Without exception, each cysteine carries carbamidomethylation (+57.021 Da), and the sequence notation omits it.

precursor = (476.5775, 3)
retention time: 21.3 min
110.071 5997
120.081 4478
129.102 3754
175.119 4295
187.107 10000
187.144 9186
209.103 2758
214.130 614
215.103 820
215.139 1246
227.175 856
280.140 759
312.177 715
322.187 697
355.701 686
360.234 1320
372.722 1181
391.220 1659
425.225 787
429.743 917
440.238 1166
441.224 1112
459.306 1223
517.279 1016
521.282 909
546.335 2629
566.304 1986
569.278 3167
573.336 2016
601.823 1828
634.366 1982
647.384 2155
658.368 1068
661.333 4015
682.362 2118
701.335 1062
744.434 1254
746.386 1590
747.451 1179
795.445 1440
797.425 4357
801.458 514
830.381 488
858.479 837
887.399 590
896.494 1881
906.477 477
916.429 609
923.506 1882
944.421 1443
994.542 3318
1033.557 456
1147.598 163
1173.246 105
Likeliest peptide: (-17.03)-QNKNTLLENSQR
Posterior probability: 0.90
Modifications: cyclisation to pyroglutamate on the N-terminus
Chemical formula: C58H98N20O22
Mass error: -4.0 ppm
Explained intensity: 14%
Bond coverage: 5 of 11
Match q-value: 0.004
Source protein: Spermatogenesis-associated protein 20 (SPATA20, Q8TB22)
Organism: Homo sapiens
Measured neutral mass: 1426.711 Da
Residues whose order the peaks leave open: Q1-N2, K3-T5, E8-Q11
Peaks accounted for: 175.119: y1 | 746.386: y6 | 601.823: y10^2 | 569.278: b5 | 682.362: b6 | 795.445: b7 | 906.477: b8-18

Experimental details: Sample species: Homo sapiens. Digest: trypsin. Dissociation method: HCD.